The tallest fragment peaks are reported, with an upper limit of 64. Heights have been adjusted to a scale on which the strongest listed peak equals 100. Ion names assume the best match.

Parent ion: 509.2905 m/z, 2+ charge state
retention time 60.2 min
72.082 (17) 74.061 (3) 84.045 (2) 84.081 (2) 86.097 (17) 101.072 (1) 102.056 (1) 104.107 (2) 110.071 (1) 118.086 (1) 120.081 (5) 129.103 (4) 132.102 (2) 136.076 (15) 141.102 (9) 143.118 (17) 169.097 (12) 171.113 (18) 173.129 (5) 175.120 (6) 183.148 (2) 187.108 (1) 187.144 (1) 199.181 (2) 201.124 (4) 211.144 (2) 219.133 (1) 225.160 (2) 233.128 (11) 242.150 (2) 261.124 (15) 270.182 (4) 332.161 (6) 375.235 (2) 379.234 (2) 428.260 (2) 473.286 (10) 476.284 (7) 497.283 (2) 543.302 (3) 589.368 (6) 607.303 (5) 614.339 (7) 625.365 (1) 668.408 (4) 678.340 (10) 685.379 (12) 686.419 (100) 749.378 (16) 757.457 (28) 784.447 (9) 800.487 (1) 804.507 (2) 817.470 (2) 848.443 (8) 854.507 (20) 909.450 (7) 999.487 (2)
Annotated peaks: 175.120 [y1 +R] | 375.235 [y3 +SI] | 476.284 [y4 +T] | 589.368 [y5 +L] | 686.419 [y6 +P] | 757.457 [y7 +A] | 379.234 [y7²⁺] | 854.507 [y8 +P] | 261.124 [b2 +YP] | 332.161 [b3 +A] | 668.408 [y6-H2O] | 233.128 [a2] | 141.102 [internal PA-CO] | 169.097 [internal PA] | 173.129 [internal SI-CO] | 183.148 [internal PL-CO] | 201.124 [internal SI] | 211.144 [internal PL] | 74.061 [Imm-T] | 86.097 [Imm-L/I] | 136.076 [Imm-Y]
Proposed sequence: YPAPLTSIR
How sure: 0.99
Modifications: none | Calculated monoisotopic mass: 1016.5655 Da | Precursor error: +0.9 ppm | Backbone bonds with an ion: 7 of 8 | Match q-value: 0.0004 | Protein match: Zinc finger FYVE domain-containing protein 16 (ZFYVE16, Q7Z3T8) | Position in protein: 1204-1212 | Taxon: Homo sapiens | Residues the ladder does not order: S7-I8

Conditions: The analysed material came from Homo sapiens. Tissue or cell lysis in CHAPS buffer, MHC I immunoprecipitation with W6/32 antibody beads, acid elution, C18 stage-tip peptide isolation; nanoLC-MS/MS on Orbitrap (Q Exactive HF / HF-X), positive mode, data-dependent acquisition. The sample: extract: MHC class I immunoprecipitated peptides. Which protease was used? None; the peptides were measured undigested.